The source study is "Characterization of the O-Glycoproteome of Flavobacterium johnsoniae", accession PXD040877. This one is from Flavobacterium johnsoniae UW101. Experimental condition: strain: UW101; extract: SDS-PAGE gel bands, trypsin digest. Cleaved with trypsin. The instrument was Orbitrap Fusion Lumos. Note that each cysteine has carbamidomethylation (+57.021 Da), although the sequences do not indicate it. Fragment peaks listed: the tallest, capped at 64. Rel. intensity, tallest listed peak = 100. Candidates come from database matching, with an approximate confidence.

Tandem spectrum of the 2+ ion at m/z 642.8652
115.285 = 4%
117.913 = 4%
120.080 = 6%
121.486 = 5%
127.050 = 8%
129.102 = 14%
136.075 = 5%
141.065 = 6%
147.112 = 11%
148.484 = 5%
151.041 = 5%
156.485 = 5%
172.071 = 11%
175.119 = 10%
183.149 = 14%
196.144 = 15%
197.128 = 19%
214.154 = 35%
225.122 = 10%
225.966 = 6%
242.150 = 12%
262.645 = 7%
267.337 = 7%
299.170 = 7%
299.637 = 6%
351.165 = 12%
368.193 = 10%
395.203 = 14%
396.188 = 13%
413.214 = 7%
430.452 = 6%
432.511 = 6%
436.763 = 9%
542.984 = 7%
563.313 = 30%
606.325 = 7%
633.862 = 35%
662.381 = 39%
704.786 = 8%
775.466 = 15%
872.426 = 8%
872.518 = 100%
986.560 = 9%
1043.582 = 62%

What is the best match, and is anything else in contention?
{"QLGNPIVSTSIR": 0.99}

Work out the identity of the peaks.
872.518 is y(8) | 1043.582 is y(10) | 662.381 is y(6) | 633.862 is p-18(2+) | 214.154 is a(2) | 563.313 is y(5) | 775.466 is y(7) | 395.203 is b(4)-18 | 396.188 is b(4)-17 | 242.150 is b(2) | 172.071 is GN internal | 225.122 is b(2)-17 | 175.119 is y(1) | 986.560 is y(9) | 436.763 is y(8)(2+) | 299.170 is b(3) | 606.325 is b(6)-17 | 413.214 is b(4)

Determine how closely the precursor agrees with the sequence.
Against the calculated m/z of 642.8672, the error is -3.0 ppm.

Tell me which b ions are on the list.
b2, b3 and b4.

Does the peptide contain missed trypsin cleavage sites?
The peptide contains none.